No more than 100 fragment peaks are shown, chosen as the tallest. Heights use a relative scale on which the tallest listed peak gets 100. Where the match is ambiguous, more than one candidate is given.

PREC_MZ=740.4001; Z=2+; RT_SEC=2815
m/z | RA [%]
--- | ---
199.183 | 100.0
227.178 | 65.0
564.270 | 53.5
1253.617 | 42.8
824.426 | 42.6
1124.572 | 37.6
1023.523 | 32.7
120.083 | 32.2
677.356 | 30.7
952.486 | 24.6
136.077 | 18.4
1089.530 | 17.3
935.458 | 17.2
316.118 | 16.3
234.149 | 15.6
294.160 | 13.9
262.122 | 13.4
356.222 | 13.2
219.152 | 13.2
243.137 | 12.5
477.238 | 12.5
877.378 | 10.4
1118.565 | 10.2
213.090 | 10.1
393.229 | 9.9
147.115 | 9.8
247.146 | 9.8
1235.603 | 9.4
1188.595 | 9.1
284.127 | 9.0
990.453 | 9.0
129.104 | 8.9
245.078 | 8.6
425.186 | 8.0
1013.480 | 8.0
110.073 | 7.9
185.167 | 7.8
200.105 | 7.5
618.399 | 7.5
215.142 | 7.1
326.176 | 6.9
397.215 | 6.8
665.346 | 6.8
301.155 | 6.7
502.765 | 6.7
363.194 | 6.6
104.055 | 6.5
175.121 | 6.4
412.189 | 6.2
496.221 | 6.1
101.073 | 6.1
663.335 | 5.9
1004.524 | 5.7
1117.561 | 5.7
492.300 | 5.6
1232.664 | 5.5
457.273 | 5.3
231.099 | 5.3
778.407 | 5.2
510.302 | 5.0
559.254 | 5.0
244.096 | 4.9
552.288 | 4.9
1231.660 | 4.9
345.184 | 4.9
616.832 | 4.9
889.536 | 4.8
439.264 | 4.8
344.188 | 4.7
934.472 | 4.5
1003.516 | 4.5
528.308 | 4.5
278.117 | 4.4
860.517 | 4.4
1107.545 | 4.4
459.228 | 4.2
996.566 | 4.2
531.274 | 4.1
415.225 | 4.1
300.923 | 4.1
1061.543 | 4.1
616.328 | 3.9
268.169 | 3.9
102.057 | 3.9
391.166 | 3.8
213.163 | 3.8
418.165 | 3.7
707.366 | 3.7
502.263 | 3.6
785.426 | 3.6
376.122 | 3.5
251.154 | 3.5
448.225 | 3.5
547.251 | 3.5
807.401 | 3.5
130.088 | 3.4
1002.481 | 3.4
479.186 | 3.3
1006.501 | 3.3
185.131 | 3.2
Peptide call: LLETAQFISNESK
Conf.: high, 99%
Modifications: none | Theoretical neutral mass: 1478.7617 Da | Error: +16.2 ppm | Intensity explained: 64% | Bond coverage: 11 of 12 | Observed mass: 1478.786 Da | Residues the ladder does not order: none
Peak assignments:
| m/z | ion |
|---|---|
| 101.073 | immonium Q |
| 102.057 | immonium E |
| 120.083 | immonium F |
| 129.104 | y1-H2O |
| 130.088 | y1-NH3 |
| 147.115 | y1 |
| 199.183 | a2 |
| 200.105 | internal AQ |
| 213.090 | internal ET-H2O |
| 215.142 | internal LE-CO |
| 227.178 | b2 |
| 231.099 | internal ET |
| 234.149 | y2 |
| 243.137 | internal LE |
| 244.096 | internal NE |
| 301.155 | internal TAQ |
| 326.176 | internal LET-H2O |
| 344.188 | internal LET |
| 345.184 | y3-H2O |
| 356.222 | b3 |
| 363.194 | y3 |
| 415.225 | internal LETA |
| 418.165 | internal SNES |
| 439.264 | b4-H2O |
| 448.225 | internal TAQF |
| 457.273 | b4 |
| 459.228 | y4-H2O |
| 477.238 | y4 |
| 510.302 | b5-H2O |
| 528.308 | b5 |
| 564.270 | y5 |
| 677.356 | y6 |
| 785.426 | b7-H2O |
| 807.401 | y7-NH3 |
| 824.426 | y7 |
| 934.472 | y8-H2O |
| 935.458 | y8-NH3 |
| 952.486 | y8 |
| 1006.501 | y9-NH3 |
| 1023.523 | y9 |
| 1107.545 | y10-NH3 |
| 1124.572 | y10 |
| 1235.603 | y11-H2O |
| 1253.617 | y11 |

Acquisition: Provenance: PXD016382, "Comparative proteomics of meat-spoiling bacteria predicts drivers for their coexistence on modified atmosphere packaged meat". The sample: material: bacterial cells; medium: meat simulation medium; time: exponential growth phase. Proteins were subjected to digestion with trypsin. Mass spectrometer Q Exactive HF-X, fragmentation HCD.